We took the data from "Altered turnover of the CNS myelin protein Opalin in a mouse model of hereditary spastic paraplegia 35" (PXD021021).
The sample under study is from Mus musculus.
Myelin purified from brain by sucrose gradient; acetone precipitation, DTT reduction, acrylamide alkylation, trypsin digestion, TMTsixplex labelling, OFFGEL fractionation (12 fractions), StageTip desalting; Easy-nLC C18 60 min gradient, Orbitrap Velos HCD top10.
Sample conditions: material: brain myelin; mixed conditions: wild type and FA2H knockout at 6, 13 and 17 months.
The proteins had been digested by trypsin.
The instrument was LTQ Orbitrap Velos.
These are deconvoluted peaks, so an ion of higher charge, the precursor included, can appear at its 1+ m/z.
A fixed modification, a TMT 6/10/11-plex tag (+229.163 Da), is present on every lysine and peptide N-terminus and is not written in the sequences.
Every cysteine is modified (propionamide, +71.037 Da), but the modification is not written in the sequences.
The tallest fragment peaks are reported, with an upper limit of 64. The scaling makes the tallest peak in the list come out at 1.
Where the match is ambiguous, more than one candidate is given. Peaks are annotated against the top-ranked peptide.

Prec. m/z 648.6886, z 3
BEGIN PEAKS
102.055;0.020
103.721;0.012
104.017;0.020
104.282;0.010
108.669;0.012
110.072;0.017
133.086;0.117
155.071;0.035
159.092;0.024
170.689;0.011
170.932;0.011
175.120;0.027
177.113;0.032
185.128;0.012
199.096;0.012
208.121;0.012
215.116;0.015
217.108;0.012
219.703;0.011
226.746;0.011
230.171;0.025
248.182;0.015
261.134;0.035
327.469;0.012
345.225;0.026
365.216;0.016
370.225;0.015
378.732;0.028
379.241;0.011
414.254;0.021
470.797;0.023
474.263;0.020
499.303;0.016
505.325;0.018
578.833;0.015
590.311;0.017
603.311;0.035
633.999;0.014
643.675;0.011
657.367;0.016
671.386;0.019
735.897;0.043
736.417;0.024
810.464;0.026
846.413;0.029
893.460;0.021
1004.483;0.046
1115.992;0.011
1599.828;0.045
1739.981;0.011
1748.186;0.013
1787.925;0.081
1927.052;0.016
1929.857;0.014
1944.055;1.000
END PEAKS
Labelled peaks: {"175.120": "y1 +R", "345.225": "y3 +LG", "474.263": "y4 +E", "603.311": "y5 +E", "846.413": "y7 +GW", "1004.483": "y9 +GT", "378.732": "b4^2+", "414.254": "b5^2+ +A", "470.797": "b6^2+ +L", "499.303": "b7^2+ +G", "671.386": "b10^2+ +TGW", "735.897": "b11^2+ +E", "1599.828": "b12 +E", "215.116": "y2-17", "370.225": "b4-17^2+", "810.464": "b5-17", "1944.055": "p", "102.055": "immonium E", "159.092": "immonium W", "230.171": "whole tag"}
Match: QRLEALGTGWEELGR 99%
Formula: C82[13C]4H139N24[15N]O26; Theoretical neutral mass: 1943.0428 Da; Precursor error: +0.6 ppm; Intensity explained: 68%; Backbone bonds with an ion: 9 of 14; Measured neutral mass: 1943.044 Da; Stretches of unproven order: Q1-E4, G9-W10, L13-G14